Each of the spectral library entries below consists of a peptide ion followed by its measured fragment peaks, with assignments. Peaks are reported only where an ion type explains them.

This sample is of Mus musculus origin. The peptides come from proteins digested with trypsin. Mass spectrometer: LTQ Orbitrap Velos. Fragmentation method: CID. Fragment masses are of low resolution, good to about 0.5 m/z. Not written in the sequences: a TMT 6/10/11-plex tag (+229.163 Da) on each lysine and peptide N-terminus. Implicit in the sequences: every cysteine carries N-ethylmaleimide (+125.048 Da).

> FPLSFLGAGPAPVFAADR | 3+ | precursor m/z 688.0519
388.31,8.3 (y7²⁺)
467.85,23.0 (b6²⁺)
472.37,55.8 (y9²⁺)
496.38,54.0 (b7²⁺)
500.83,16.4 (y10²⁺)
531.92,41.5 (b8²⁺)
536.45,6.1 (y11²⁺)
560.42,79.2 (b9²⁺)
564.95,14.0 (y12²⁺)
579.34,5.7 (y5)
587.36,14.4 (b3)
608.90,5.5 (b10²⁺)
644.44,14.3 (b11²⁺)
656.36,5.4 (b4-H2O)
742.49,4.4 (b13²⁺)
775.39,26.5 (y7)
776.40,4.0 (y7 13C)
821.43,15.4 (b5)
822.49,3.7 (b5 13C)
934.55,11.3 (b6)
943.43,100.0 (y9)
991.51,5.6 (b7)
1000.50,26.1 (y10)
1001.49,7.4 (y10 13C)
1062.53,11.4 (b8)
1063.51,4.6 (b8 13C)
1119.60,32.5 (b9)
1120.68,7.6 (b9 13C)
1128.58,5.4 (y12)
Probability correct: 99%